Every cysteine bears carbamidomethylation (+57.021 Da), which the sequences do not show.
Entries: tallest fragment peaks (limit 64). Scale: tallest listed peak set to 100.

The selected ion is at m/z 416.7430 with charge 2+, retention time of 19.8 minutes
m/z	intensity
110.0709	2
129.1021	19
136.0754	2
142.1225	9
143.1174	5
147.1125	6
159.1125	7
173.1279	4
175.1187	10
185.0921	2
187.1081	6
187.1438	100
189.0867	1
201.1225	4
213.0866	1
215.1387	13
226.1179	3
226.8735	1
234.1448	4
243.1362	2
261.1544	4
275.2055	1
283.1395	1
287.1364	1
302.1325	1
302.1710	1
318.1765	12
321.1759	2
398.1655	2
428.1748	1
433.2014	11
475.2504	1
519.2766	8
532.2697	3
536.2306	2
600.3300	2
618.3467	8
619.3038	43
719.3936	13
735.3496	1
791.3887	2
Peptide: ITVTPSSK
Probability correct: 99%
Calculated mass: 831.4702 Da
Error: +1.5 ppm
Matched intensity: 57%
Cleavages seen: 6 of 7
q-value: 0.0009
Precursor neutral mass: 831.471 Da
Ion assignments: y1-18 at 129.1021 | y1 at 147.1125 | TV-28 internal at 173.1279 | PS internal at 185.0921 | a2 at 187.1438 | TV internal at 201.1225 | b2 at 215.1387 | y2 at 234.1448 | y3 at 321.1759 | y5 at 519.2766 | y6-18 at 600.3300 | y6 at 618.3467 | y7 at 719.3936
Further peaks fit a co-eluting peptide: TISVDGNK (2+), giving y2 at 261.1544 | b3 at 302.1710 | y3 at 318.1765 | y4 at 433.2014 | y5 at 532.2697 | y6 at 619.3038

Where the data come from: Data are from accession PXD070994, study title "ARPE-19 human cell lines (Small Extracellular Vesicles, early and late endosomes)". The biological material was derived from Homo sapiens. Conditions of this sample: strain: ARPE-19; material: late endosomes; genotype: wild type. The digestion used trypsin. Data were collected on Q Exactive HF.